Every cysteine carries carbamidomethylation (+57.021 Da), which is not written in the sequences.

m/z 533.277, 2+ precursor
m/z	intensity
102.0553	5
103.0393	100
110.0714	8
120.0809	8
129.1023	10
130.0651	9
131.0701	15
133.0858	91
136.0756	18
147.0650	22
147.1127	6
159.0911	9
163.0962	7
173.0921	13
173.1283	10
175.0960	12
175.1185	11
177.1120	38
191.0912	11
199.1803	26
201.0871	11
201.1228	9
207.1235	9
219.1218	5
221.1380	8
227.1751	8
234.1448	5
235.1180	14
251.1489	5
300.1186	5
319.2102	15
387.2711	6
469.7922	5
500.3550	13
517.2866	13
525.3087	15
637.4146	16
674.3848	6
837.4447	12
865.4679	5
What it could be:
1) AEEYLAELK | 0.90
Elemental formula: C48H76N10O17; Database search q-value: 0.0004
Peaks accounted for: Y immonium (136.0756), a2 (173.0921), b2 (201.0871), y1-H2O (129.1023), y1 (147.1127), E immonium (102.0553), y7 (865.4679)

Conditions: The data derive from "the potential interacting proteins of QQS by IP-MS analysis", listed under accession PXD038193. The sample originates from Arabidopsis thaliana. The sample: material: anthers; time: flower stage 12-15; genotype: wild type; extract: anti-FLAG immunoprecipitation. Protease for the digest: trypsin. Fragmentation: HCD; instrument: LTQ.